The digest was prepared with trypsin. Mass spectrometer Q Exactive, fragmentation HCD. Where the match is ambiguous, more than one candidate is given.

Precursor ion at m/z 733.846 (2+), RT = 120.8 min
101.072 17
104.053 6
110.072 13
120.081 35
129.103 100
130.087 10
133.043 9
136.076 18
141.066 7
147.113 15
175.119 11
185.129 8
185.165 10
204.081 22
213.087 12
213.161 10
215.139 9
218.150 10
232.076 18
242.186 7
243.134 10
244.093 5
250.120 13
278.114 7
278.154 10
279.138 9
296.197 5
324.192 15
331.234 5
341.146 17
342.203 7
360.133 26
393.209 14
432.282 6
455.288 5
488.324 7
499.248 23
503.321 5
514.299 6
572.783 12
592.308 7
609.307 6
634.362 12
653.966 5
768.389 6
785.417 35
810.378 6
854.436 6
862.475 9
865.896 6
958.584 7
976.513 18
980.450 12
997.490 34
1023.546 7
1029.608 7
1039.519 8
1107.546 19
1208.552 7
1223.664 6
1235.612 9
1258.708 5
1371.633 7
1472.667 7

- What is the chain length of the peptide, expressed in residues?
  Its length is 13 residues.

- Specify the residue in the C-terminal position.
  K, lysine.

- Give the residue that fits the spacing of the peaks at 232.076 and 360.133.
  Gap 128.057: glutamine (Q), residue mass 128.059.

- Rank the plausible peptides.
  {"C(+57.02)AQMNEVMATLAK": "near certain, 99%"}

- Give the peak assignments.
  147.113 = y1 | 218.150 = y2 | 331.234 = y3 | 432.282 = y4 | 503.321 = y5 | 634.362 = y6 | 862.475 = y8 | 976.513 = y9 | 1107.546 = y10 | 1235.612 = y11 | 232.076 = b2 | 360.133 = b3 | 129.103 = y1-18 | 130.087 = y1-17 | 609.307 = y11-18^2+ | 133.043 = a1 | 204.081 = a2 | 101.072 = immonium Q | 104.053 = immonium M

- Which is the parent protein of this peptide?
  Glutaredoxin-3 (GLRX3, A0A8V0X242, Gallus gallus), residues 39 to 51.

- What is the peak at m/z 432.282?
  m/z 432.282 is identified as y4, representing the last 4 residues (TLAK), charge 1+.

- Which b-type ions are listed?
  b2 and b3.

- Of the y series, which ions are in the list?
  y1, y2, y3, y4, y5, y6, y8, y9, y10 and y11.